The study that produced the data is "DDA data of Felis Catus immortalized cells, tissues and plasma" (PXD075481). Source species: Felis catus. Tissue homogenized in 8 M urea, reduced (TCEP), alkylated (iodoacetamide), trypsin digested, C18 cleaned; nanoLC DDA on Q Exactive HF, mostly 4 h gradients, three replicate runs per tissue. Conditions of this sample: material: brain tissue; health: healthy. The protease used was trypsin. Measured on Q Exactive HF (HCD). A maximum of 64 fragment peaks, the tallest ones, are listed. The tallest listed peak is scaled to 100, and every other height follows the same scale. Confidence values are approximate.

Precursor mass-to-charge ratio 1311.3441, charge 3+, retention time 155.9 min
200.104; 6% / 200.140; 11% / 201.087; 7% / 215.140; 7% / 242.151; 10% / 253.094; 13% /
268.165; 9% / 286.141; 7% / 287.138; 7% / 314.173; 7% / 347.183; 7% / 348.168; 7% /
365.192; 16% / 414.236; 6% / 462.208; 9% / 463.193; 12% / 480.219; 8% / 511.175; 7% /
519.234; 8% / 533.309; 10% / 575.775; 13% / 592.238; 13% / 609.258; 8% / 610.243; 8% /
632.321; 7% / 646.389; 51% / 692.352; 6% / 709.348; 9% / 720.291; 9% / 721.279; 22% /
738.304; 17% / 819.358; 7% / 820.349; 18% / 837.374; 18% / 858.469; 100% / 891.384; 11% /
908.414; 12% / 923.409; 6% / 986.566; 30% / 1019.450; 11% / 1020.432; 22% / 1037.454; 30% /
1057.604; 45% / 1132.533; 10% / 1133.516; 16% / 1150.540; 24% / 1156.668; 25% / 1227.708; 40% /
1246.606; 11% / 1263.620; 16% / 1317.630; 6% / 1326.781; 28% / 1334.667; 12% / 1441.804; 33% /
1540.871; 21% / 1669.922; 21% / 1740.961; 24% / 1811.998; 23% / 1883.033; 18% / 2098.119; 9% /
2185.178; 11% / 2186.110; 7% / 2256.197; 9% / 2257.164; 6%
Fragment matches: 200.104 -> internal-QA; 200.140 -> a2; 201.087 -> internal-AE; 215.140 -> internal-TL; 242.151 -> internal-LQ; 253.094 -> internal-HD; 286.141 -> internal-DVA; 287.138 -> internal-QAS; 314.173 -> internal-AEL; 347.183 -> b3-H2O; 348.168 -> b3-NH3; 365.192 -> b3; 414.236 -> internal-ATLQ; 462.208 -> b4-H2O; 463.193 -> b4-NH3; 480.219 -> b4; 519.234 -> b9++; 533.309 -> y5; 575.775 -> b10++; 592.238 -> b5-NH3; 609.258 -> b5; 632.321 -> b11++; 646.389 -> y6; 709.348 -> b13-H2O++; 720.291 -> b6-H2O; 721.279 -> b6-NH3; 738.304 -> b6; 819.358 -> b7-H2O; 820.349 -> b7-NH3; 837.374 -> b7; 858.469 -> y8; 891.384 -> b8-NH3; 908.414 -> b8; 986.566 -> y9; 1019.450 -> b9-H2O; 1020.432 -> b9-NH3; 1037.454 -> b9; 1057.604 -> y10; 1132.533 -> b10-H2O; 1133.516 -> b10-NH3; 1150.540 -> b10; 1156.668 -> y11; 1227.708 -> y12; 1246.606 -> b11-NH3; 1263.620 -> b11; 1317.630 -> b12-NH3; 1326.781 -> y13; 1334.667 -> b12; 1441.804 -> y14; 1540.871 -> y15; 1669.922 -> y16; 1740.961 -> y17; 1811.998 -> y18; 1883.033 -> y19; 2098.119 -> y21; 2185.178 -> y22; 2256.197 -> y23
Top hit: QVHDEEVAELLATLQASSQAAAEVDVAVAKPDLSSALR [very strong, 99%]
Mods: none; Theoretical neutral mass: 3931.0175 Da; Precursor mass error: -1.8 ppm; Matched intensity: 95%; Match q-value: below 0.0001; Measured neutral mass: 3931.010 Da